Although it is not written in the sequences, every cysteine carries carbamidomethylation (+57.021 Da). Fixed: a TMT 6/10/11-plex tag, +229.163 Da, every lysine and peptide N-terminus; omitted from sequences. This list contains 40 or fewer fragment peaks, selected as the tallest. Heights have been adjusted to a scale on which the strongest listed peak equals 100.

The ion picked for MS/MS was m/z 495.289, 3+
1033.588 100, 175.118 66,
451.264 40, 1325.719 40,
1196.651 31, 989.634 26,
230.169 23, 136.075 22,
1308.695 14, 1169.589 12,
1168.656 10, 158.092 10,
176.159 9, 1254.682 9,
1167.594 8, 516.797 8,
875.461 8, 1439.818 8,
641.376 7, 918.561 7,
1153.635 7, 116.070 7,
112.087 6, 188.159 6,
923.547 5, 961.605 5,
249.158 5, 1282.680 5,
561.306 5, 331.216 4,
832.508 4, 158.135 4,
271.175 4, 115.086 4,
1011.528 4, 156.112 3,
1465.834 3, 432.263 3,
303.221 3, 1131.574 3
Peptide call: TTEKDYIR (prob. 0.99)
Formula: C60[13C]8H112N14[15N]2O20
Share of listed intensity explained: 63%
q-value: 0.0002
Protein: Metalloendopeptidase (NEMVEDRAFT_v1g98917, A7RZN5)
Residues: 34-41
Taxon: Nematostella vectensis
Observed mass: 1482.845 Da
Order not shown by the fragments: none
Assigned peaks: y1 = 175.12 | y3 = 451.26 | y5 = 923.55 | y7 = 1153.64 | b1 = 331.22 | b2 = 432.26 | b3 = 561.31 | b4 = 918.56 | b5 = 1033.59 | b6 = 1196.65 | y1-NH3 = 158.09 | y2-NH3 = 271.18 | a1 = 303.22 | a6 = 1168.66 | imm R-NH3 = 112.09 | imm Y = 136.08 | cleaved tag = 230.17

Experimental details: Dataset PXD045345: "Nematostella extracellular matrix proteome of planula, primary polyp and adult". The sample was sourced from Nematostella vectensis. Sample conditions: material: decellularized mesoglea (extracellular matrix). The digest was prepared with trypsin. MS/MS acquired on Q Exactive.